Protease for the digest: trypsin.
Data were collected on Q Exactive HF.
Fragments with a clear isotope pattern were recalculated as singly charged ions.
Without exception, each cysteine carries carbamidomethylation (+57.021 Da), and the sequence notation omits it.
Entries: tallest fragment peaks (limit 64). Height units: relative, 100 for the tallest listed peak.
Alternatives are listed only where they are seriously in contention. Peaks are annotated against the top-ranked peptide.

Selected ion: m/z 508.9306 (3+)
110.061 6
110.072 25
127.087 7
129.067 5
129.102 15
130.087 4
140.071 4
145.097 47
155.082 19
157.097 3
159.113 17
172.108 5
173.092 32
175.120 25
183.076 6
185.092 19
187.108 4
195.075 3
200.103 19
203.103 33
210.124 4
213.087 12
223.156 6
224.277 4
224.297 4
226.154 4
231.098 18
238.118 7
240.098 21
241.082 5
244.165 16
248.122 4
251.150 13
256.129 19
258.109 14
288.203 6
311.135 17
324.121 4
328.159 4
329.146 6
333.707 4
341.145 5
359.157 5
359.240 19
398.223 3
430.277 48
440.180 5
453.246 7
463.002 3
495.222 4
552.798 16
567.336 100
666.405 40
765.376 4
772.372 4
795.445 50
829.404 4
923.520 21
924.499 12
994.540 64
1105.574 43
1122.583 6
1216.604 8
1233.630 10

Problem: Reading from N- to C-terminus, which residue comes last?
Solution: Arginine (R).

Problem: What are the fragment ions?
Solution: 175.120 y1 +R, 288.203 y2 +I, 359.240 y3 +A, 430.277 y4 +A, 567.336 y5 +H, 666.405 y6 +V, 333.707 y6²⁺, 795.445 y7 +E, 398.223 y7²⁺, 994.540 y9 +AQ, 173.092 b2 +AT, 453.246 y8-H2O²⁺, 1105.574 y10-NH3, 552.798 y10-H2O²⁺, 1233.630 y11-H2O, 155.082 b2-H2O, 256.129 b3-H2O, 145.097 a2, 172.108 internal-QA-CO, 185.092 internal-TT-H2O, 200.103 internal-QA, 203.103 internal-TT, 213.087 internal-TE-H2O, 231.098 internal-TE, 240.098 internal-EQ-H2O, 258.109 internal-EQ, 311.135 internal-EQA-H2O, 328.159 internal-QAQ, 329.146 internal-EQA, 341.145 internal-TEQ-H2O, 359.157 internal-TEQ, 110.072 imm(H)

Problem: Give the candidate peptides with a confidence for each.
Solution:
1. ATTEQAQEVHAAIR, near certain

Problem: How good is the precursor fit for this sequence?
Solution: By calculation the m/z is 508.9303, which means an error of +0.5 ppm.